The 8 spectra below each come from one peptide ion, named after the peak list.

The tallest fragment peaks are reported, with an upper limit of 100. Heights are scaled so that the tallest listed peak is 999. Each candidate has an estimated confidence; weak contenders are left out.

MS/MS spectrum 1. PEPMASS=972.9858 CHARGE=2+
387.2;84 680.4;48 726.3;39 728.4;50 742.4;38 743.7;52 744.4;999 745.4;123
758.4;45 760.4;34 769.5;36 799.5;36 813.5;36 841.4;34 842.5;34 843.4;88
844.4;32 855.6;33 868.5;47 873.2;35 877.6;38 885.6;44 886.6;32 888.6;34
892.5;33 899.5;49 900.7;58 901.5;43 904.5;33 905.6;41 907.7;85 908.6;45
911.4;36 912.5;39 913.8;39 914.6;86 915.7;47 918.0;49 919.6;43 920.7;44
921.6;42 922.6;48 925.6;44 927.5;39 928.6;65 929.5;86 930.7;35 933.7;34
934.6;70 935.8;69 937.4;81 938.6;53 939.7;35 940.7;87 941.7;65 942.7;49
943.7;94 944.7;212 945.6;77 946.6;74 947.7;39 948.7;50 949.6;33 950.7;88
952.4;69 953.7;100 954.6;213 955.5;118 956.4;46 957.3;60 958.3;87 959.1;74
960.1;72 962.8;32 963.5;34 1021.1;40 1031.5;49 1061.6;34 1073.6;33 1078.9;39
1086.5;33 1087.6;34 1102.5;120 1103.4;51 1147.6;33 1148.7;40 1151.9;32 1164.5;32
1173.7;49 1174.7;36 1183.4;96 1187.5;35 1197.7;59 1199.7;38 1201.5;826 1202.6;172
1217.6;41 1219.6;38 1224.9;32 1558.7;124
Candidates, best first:
  ALIEGIEASM[Oxidation]AVPLM[Oxidation]PDR 90%
Error: -6.5 ppm
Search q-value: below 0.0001
Fragment assignments: 387.2 is y3 +PDR; 744.4 is y6 +PLM[Oxidation]; 843.4 is y7 +V; 914.6 is y8 +A; 1219.6 is y11 +ASM[Oxidation]; 937.4 is y17²⁺; 1031.5 is b10; 1102.5 is b11 +A; 1201.5 is b12 +V; 1558.7 is b15 +PLM[Oxidation]; 769.5 is a8; 745.4 is y6 isotope; 844.4 is y7 isotope; 915.7 is y8 isotope; 1103.4 is b11 isotope

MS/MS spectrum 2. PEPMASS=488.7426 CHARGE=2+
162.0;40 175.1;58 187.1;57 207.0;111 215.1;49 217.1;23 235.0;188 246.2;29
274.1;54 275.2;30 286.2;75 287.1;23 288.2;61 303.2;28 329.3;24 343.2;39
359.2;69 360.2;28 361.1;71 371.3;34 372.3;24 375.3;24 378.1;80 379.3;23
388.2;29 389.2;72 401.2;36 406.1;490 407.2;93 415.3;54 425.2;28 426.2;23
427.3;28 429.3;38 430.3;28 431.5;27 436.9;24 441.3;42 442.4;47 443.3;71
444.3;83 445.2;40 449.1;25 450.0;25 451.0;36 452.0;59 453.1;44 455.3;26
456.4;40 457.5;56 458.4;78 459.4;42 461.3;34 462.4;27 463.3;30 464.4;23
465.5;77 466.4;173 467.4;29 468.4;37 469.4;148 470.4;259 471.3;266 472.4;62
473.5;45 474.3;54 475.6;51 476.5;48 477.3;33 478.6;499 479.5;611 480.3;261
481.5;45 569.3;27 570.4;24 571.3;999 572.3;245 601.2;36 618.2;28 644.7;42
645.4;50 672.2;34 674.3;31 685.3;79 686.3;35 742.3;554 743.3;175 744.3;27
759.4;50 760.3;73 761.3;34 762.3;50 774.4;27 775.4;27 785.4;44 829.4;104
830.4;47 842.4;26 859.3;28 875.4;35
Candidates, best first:
  FSGNPDALR 99%
Error: -6.9 ppm
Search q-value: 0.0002
Fragment assignments: 175.1 is y1 +R; 288.2 is y2 +L; 359.2 is y3 +A; 474.3 is y4 +D; 571.3 is y5 +P; 685.3 is y6 +N; 742.3 is y7 +G; 829.4 is y8 +S; 235.0 is b2 +FS; 406.1 is b4 +GN; 618.2 is b6 +PD; 217.1 is b2-H2O; 274.1 is b3-H2O; 388.2 is b4-H2O; 601.2 is b6-NH3; 672.2 is b7-NH3; 207.0 is a2; 479.5 is precursor-H2O²⁺; 407.2 is b4 isotope; 572.3 is y5 isotope; 686.3 is y6 isotope; 743.3 is y7 isotope; 830.4 is y8 isotope

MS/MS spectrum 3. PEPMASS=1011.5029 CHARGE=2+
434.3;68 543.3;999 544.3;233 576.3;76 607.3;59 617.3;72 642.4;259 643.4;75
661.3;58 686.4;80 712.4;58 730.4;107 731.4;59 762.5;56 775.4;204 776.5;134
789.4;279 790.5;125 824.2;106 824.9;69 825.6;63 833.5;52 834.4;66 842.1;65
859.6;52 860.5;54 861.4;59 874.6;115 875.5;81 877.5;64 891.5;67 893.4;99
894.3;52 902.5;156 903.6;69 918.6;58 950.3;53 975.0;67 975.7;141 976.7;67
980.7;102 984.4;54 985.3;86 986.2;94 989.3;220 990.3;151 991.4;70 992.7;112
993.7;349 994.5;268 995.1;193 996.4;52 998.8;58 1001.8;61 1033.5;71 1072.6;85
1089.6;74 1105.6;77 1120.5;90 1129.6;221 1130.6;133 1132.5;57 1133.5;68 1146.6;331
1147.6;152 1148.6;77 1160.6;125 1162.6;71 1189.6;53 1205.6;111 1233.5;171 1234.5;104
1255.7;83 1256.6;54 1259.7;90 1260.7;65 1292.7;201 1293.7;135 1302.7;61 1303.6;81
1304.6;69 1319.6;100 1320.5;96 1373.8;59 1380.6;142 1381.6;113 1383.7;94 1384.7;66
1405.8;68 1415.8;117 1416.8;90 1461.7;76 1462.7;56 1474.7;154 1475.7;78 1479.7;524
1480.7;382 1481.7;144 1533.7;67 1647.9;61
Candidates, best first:
  AAC[Carbamidomethyl]DAGAIYGGLIFVPSSPR 99%
Error: -6.3 ppm
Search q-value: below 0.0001
Fragment assignments: 543.3 is y5; 642.4 is y6 +V; 789.4 is y7 +F; 902.5 is y8 +I; 1072.6 is y10 +GL; 1129.6 is y11 +G; 1292.7 is y12 +Y; 1405.8 is y13 +I; 860.5 is y17²⁺; 617.3 is b7; 730.4 is b8 +I; 893.4 is b9 +Y; 950.3 is b10 +G; 1120.5 is b12 +GL; 1233.5 is b13 +I; 1380.6 is b14 +F; 1479.7 is b15 +V; 712.4 is b8-H2O; 989.3 is b11-H2O; 1461.7 is b15-H2O; 1205.6 is a13; 544.3 is y5 isotope; 643.4 is y6 isotope; 731.4 is b8 isotope; 790.5 is y7 isotope; 894.3 is b9 isotope; 903.6 is y8 isotope; 990.3 is b11-H2O isotope; 1130.6 is y11 isotope; 1234.5 is b13 isotope; 1293.7 is y12 isotope; 1381.6 is b14 isotope; 1462.7 is b15-H2O isotope; 1480.7 is b15 isotope

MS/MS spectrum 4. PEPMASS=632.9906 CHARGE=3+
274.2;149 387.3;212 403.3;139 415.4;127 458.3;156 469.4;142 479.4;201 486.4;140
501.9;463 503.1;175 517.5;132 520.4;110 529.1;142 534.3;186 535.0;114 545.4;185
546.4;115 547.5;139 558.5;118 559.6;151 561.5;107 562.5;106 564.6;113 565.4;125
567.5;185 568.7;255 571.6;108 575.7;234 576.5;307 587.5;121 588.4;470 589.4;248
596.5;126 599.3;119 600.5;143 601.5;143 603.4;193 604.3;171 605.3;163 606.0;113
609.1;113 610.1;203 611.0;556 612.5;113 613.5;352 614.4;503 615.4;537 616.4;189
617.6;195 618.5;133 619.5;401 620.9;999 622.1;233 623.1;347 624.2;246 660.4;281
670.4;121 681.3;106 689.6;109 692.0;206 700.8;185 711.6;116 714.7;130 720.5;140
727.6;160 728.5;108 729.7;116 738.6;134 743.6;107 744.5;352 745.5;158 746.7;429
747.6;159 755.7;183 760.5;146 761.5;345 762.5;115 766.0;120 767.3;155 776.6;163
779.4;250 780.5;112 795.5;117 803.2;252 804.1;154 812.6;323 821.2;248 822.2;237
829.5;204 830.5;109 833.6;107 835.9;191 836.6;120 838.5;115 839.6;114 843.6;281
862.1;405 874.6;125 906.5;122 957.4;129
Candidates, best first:
  EFGYAQVEVLTDSALVR 90%
Error: -6.8 ppm
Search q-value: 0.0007
Fragment assignments: 274.2 is y2 +VR; 387.3 is y3 +L; 458.3 is y4 +A; 545.4 is y5 +S; 660.4 is y6 +D; 761.5 is y7 +T; 874.6 is y8 +L; 601.5 is y11²⁺ +VEV; 795.5 is b7; 619.5 is b11²⁺; 720.5 is b13²⁺ +DS; 812.6 is b15²⁺ +AL; 862.1 is b16²⁺ +V; 762.5 is y7 isotope

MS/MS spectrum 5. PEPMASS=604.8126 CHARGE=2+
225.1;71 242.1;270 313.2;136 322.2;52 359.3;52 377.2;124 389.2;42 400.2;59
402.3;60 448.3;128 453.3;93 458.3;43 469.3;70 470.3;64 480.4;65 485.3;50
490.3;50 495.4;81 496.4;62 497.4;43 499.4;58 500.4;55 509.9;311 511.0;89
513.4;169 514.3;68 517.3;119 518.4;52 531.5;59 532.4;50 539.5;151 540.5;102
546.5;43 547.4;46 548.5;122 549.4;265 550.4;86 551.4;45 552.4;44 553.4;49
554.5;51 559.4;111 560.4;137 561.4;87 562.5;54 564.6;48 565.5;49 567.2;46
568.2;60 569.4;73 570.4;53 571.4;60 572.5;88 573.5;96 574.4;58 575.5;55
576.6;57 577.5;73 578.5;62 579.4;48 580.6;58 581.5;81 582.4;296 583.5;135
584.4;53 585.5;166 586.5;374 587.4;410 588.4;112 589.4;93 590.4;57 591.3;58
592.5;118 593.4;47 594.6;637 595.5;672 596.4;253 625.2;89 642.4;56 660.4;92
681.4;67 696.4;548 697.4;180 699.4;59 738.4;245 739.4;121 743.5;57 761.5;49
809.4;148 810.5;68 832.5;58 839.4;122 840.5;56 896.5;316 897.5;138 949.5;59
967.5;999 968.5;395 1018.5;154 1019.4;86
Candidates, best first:
  IQASLFTASDR 99%
Error: -7.5 ppm
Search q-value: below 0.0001
Fragment assignments: 377.2 is y3 +SDR; 448.3 is y4 +A; 549.4 is y5 +T; 696.4 is y6 +F; 809.4 is y7 +L; 896.5 is y8 +S; 967.5 is y9 +A; 548.5 is y10²⁺ +Q; 242.1 is b2 +IQ; 313.2 is b3 +A; 400.2 is b4 +S; 513.4 is b5 +L; 660.4 is b6 +F; 761.5 is b7 +T; 832.5 is b8 +A; 949.5 is y9-H2O; 225.1 is b2-NH3; 495.4 is b5-H2O; 642.4 is b6-H2O; 743.5 is b7-H2O; 485.3 is a5; 595.5 is precursor-H2O²⁺; 514.3 is b5 isotope; 550.4 is y5 isotope; 697.4 is y6 isotope; 810.5 is y7 isotope; 897.5 is y8 isotope; 968.5 is y9 isotope

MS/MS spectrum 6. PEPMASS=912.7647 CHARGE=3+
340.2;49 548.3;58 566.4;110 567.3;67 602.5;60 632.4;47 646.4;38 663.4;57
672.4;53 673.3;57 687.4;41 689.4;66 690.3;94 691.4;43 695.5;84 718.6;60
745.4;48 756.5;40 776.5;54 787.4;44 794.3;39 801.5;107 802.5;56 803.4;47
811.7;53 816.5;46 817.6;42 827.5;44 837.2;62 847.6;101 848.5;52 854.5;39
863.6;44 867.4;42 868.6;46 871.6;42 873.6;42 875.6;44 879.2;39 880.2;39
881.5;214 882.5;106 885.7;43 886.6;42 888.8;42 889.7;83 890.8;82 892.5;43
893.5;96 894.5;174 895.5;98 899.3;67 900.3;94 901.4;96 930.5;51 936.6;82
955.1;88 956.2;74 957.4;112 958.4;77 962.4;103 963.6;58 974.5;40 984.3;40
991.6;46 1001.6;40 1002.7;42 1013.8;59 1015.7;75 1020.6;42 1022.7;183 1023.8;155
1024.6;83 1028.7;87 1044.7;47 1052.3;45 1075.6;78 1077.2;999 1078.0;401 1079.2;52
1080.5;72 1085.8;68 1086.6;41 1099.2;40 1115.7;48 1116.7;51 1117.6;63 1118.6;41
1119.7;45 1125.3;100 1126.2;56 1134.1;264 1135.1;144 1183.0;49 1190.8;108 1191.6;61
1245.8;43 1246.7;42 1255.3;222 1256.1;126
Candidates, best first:
  QVELNPFFC[Carbamidomethyl]PDADKLDALDELMR 99%
Error: -7.7 ppm
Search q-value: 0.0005
Fragment assignments: 548.3 is y4; 776.5 is y6 +LD; 847.6 is y7 +A; 962.4 is y8 +D; 1075.6 is y9 +L; 695.5 is y12²⁺ +ADK; 801.5 is y14²⁺ +PD; 881.5 is y15²⁺ +C[Carbamidomethyl]; 955.1 is y16²⁺ +F; 1077.2 is y18²⁺ +PF; 1134.1 is y19²⁺ +N; 1190.8 is y20²⁺ +L; 1255.3 is y21²⁺ +E; 566.4 is b5-H2O; 957.4 is b8-H2O; 936.6 is b16-H2O²⁺; 1028.7 is y17²⁺ or b18-H2O²⁺; 848.5 is y7 isotope; 963.6 is y8 isotope

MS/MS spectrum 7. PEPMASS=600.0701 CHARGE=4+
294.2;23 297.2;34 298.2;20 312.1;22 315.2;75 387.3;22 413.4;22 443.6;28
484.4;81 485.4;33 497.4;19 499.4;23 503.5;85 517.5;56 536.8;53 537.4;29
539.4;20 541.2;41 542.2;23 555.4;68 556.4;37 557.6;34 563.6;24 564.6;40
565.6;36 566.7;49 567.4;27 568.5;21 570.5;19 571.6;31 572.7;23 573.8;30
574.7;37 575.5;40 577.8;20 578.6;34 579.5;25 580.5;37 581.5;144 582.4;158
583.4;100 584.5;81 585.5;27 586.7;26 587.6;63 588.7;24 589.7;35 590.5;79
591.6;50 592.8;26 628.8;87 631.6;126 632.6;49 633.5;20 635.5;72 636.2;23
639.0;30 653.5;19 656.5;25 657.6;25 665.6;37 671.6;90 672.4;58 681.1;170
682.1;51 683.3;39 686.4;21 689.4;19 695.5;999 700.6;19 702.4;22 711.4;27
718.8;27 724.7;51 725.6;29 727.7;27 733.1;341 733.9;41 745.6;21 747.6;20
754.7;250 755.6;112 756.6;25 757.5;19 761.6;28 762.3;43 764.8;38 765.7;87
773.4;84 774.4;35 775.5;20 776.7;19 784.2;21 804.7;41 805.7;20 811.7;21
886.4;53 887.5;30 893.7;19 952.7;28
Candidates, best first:
  NSIAEFKPEIVFHMAAQPLVR 99%
Error: -6.7 ppm
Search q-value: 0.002
Fragment assignments: 387.3 is y3 +LVR; 484.4 is y4 +P; 754.7 is y7 +AAQ; 628.8 is y16³⁺; 671.6 is y17³⁺ +E; 695.5 is y18³⁺ +A; 733.1 is y19³⁺ +I; 315.2 is b3 +NSI; 773.4 is b7-NH3; 485.4 is y4 isotope; 755.6 is y7 isotope; 774.4 is b7-NH3 isotope

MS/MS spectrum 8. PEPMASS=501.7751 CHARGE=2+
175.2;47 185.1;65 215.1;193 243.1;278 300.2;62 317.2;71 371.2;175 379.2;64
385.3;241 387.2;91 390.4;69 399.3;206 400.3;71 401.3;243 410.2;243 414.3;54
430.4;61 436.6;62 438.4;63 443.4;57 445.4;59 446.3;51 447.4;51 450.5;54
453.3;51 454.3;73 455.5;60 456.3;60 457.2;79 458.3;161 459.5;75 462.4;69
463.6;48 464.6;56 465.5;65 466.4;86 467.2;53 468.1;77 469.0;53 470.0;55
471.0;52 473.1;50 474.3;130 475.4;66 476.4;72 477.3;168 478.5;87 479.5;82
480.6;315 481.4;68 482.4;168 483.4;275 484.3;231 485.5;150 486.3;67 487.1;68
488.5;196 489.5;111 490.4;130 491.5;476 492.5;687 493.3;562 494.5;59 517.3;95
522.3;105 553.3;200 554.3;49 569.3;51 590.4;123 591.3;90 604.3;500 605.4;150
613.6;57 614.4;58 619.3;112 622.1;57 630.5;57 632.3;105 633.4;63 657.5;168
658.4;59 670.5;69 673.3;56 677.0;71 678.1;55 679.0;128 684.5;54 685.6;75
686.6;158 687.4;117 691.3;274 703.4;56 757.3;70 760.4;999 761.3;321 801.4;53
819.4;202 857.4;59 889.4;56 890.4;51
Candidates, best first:
  LEGVSAEVAK 99%
Error: -3.7 ppm
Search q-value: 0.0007
Fragment assignments: 317.2 is y3 +VAK; 517.3 is y5 +AE; 604.3 is y6 +S; 703.4 is y7 +V; 760.4 is y8 +G; 889.4 is y9 +E; 243.1 is b2 +LE; 399.3 is b4 +GV; 486.3 is b5 +S; 215.1 is a2; 371.2 is a4; 492.5 is precursor-H2O²⁺; 400.3 is b4 isotope; 605.4 is y6 isotope; 761.3 is y8 isotope

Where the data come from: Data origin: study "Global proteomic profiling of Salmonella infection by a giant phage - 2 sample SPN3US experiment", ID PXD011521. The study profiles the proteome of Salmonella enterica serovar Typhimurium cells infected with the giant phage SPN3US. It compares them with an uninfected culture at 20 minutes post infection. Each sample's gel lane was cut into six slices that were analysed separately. Protein digestion was performed with trypsin. Instrument for these spectra: LTQ Orbitrap Velos. Fragment m/z values are accurate only to about 0.5.